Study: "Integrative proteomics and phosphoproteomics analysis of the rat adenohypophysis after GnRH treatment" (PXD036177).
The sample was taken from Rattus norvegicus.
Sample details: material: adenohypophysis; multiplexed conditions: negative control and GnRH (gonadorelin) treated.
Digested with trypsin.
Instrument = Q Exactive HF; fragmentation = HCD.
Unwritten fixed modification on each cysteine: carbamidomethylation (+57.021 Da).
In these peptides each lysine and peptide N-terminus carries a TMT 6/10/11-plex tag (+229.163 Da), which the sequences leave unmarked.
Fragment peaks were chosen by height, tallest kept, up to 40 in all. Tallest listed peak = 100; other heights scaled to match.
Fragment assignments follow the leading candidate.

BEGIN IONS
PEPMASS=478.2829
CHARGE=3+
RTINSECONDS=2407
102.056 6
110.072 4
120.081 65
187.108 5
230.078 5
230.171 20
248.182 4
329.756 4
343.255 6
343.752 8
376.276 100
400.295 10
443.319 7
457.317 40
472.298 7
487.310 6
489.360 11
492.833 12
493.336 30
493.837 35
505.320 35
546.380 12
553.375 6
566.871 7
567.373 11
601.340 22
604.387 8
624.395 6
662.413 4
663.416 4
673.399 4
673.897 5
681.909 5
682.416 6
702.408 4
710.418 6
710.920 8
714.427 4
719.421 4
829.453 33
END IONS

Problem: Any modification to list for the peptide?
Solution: No, none to report.

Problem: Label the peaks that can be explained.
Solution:
y1 376.276
y2 505.320
y3 604.387
y4 719.421
b1 343.255
b2 472.298
b3 601.340
b4 714.427
b5 829.453
y2-H2O 487.310
imm E 102.056
tag ion 230.171

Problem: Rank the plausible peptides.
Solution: IEELDVEK
Confidence: firm, 99%

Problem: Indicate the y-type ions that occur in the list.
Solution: y1, y2, y3 and y4.

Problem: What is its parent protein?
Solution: Type II inositol 1,4,5-trisphosphate 5-phosphatase (Inpp5b, D4A2N2), residues 535 to 542.

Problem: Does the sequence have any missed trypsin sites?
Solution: No, none.

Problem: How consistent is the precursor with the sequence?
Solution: Theoretical m/z = 478.2815, thus error = +2.9 ppm.